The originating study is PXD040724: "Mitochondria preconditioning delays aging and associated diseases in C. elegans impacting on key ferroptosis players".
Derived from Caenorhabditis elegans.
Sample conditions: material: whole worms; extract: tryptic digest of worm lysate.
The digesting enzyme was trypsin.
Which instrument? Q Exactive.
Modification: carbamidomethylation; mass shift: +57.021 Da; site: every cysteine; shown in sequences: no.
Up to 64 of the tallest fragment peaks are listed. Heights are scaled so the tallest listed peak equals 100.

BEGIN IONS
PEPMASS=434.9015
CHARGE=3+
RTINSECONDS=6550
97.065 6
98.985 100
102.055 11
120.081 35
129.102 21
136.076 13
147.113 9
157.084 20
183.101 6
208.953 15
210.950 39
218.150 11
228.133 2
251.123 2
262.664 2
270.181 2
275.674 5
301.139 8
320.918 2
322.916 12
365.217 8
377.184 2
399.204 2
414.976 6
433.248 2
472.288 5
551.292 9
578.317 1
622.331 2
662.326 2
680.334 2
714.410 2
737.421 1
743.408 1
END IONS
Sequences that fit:
#1 FKLYAEWFAK (confidence 99%)
PTMs: none
Calculated monoisotopic mass: 1301.6808 Da
Mass error: +1.4 ppm
Share of listed intensity explained: 34%
Bonds covered: 6 of 9
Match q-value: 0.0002
Observed mass: 1301.683 Da
Fragment annotation:
y1	147.113
y2	218.150
y3	365.217
y4	551.292
y5	680.334
y9++	578.317
y1-H2O	129.102
y5-H2O	662.326
E immonium	102.055
F immonium	120.081
Y immonium	136.076